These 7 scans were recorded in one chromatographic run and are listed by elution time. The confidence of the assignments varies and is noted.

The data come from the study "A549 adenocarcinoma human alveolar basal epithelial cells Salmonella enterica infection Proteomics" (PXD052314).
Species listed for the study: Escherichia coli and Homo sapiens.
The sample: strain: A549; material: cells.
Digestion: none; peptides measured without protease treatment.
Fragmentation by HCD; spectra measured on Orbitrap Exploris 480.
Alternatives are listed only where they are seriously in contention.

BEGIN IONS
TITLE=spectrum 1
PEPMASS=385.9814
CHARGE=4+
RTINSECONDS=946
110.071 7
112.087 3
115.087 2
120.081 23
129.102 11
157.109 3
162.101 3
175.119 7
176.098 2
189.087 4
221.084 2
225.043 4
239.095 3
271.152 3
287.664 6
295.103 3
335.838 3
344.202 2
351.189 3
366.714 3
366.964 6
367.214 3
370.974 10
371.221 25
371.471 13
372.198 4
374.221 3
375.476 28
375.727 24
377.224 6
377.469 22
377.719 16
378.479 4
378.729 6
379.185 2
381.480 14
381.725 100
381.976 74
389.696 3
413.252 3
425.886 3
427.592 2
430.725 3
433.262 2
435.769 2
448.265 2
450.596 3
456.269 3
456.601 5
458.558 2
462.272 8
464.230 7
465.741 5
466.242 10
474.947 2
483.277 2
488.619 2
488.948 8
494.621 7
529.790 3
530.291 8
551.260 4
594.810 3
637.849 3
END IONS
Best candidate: unknown

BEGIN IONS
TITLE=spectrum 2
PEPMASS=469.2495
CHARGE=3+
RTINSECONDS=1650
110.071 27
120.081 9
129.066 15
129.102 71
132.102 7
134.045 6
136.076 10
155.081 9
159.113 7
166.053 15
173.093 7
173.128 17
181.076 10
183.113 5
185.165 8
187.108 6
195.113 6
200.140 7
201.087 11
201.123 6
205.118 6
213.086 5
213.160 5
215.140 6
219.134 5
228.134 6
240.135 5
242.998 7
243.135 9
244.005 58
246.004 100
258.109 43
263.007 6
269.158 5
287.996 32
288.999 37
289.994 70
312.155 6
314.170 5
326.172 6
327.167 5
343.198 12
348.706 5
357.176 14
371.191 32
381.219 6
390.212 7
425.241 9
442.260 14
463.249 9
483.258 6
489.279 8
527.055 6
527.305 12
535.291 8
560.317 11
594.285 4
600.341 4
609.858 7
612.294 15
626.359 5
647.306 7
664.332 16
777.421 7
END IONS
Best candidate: QAAKTEIEKLQM[Oxidation] - 0.85
Chemical formula: C59H104N16O21S
Intensity explained: 11%
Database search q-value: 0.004
Fragment ions:
166.053,y1
535.291,y4
664.332,y5
777.421,y6
343.198,y3-CH4SO
647.306,y5-NH3
381.219,b4-H2O
483.258,b5-NH3
612.294,b6-NH3
463.249,precursor-H2O+++

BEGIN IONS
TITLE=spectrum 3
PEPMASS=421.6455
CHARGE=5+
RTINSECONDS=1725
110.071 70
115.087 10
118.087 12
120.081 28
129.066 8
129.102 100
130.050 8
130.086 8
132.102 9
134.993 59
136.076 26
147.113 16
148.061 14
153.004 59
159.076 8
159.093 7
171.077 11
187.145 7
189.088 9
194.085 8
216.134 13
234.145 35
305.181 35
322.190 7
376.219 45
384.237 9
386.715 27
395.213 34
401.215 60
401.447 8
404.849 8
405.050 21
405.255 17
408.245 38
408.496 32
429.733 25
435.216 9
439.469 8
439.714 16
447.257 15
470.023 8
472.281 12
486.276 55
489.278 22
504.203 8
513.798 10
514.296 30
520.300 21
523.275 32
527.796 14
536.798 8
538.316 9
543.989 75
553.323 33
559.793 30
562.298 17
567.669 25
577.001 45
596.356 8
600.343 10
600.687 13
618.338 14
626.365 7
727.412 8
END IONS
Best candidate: unknown

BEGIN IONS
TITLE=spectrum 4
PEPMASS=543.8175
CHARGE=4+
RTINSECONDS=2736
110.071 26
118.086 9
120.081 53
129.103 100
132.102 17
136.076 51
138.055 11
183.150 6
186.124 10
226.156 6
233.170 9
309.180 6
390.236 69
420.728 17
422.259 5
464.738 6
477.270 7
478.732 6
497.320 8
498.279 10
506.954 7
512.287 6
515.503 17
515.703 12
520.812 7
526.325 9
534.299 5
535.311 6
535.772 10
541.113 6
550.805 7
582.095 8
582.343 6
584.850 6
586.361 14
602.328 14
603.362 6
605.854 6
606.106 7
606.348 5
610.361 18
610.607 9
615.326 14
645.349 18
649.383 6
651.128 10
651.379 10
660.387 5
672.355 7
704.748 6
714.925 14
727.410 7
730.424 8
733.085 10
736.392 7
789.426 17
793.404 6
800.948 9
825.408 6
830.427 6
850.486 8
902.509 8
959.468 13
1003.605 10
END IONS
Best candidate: NNRLFVGSIPKSKTKEQIL - 0.90
Chemical formula: C97H166N28O28
Intensity explained: 15%
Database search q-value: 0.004
Fragment ions:
132.102,y1
586.361,y10++
714.925,y13++
498.279,b4
645.349,b5
120.081,Imm-F

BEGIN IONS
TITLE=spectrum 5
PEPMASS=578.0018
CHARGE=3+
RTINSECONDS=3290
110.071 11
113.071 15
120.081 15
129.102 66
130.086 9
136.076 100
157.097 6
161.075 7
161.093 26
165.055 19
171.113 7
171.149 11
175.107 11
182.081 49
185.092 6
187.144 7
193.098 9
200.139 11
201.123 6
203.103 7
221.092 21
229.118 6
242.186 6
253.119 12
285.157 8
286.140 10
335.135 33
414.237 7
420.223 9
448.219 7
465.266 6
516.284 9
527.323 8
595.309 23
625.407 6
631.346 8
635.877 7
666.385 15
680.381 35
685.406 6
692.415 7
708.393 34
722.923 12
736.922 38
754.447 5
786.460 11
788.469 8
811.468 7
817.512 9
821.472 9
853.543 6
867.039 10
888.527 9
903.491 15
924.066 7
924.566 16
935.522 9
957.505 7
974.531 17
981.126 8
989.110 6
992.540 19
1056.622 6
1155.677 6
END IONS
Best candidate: TTTLAFKFRHGVIVAA - 0.90
Chemical formula: C81H130N22O20
Intensity explained: 18%
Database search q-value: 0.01
Fragment ions:
161.093,y2
203.103,b2
680.381,b12++
736.922,b13++
786.460,b14++
185.092,b2-H2O
286.140,b3-H2O
175.107,a2
110.071,Imm-H
120.081,Imm-F
Further peaks fit a co-eluting peptide: YGNLLKVDAY, 2+, precursor 578.31. Ions: y1 182.081, b2 221.092, y2 253.119, b3 335.135, b4 448.219, y5 595.309, y6 708.393, b7 788.469, y7 821.472, b8 903.491, y8 935.522, b9 974.531, y9 992.540

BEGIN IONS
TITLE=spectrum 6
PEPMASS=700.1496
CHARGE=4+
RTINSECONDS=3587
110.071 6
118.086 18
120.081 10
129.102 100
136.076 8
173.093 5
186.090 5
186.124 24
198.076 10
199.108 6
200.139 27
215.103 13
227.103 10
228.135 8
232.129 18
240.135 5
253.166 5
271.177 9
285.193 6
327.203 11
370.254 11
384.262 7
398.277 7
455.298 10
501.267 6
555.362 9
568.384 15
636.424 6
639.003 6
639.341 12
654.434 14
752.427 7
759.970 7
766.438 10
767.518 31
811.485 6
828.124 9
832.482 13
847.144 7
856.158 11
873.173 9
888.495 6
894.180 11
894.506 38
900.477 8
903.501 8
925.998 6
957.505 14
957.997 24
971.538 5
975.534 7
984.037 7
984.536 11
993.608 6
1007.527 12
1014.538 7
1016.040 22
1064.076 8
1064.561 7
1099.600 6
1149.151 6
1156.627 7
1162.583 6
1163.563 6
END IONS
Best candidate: unknown

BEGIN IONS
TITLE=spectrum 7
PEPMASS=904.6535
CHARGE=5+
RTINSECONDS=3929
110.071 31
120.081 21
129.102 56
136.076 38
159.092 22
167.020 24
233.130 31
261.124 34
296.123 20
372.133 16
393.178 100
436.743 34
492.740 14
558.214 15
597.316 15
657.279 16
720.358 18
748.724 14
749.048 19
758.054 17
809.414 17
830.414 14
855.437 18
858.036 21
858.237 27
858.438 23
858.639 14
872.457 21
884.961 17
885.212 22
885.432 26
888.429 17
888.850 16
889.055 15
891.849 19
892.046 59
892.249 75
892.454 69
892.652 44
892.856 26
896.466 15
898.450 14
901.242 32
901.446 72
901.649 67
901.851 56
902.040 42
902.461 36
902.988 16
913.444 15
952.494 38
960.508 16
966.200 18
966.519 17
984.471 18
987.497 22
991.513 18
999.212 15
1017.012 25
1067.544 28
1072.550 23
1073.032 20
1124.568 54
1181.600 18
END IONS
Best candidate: unassigned